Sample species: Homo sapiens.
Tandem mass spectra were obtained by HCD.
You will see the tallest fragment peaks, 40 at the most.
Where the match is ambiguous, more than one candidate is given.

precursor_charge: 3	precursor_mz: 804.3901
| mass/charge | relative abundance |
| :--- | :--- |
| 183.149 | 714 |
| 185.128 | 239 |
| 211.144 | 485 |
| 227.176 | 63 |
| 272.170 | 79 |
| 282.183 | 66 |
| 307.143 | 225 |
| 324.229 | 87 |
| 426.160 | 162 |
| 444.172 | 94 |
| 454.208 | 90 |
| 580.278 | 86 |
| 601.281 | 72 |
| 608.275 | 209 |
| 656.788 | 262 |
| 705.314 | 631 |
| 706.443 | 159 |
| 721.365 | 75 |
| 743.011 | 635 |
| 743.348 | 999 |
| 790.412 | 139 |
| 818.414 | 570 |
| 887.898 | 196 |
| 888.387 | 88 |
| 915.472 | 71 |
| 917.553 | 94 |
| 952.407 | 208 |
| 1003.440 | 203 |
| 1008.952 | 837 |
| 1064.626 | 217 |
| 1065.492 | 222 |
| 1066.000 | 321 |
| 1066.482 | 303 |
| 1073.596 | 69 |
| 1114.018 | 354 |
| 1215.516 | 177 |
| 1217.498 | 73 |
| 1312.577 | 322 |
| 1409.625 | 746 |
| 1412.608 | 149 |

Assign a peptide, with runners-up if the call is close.
  IAPLLENNHPPPDLC[Carbamidomethyl]EFFC[Carbamidomethyl]K [secure, 99%]

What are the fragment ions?
743.348 -> y18^3+ isotope, 1008.952 -> y16^2+, 1409.625 -> y11, 183.149 -> PL-CO internal, 743.011 -> y18^3+, 705.314 -> y11^2+, 211.144 -> PL internal, 1114.018 -> y18^2+, 1312.577 -> y10, 1066.000 -> y17^2+ isotope, 656.788 -> y10^2+, 185.128 -> b2, 307.143 -> y2, 1065.492 -> y17^2+, 952.407 -> y15^2+, 1003.440 -> y7, 1215.516 -> y9, 454.208 -> y3, 324.229 -> PLL internal, 601.281 -> y4, 282.183 -> b3, 227.176 -> LL internal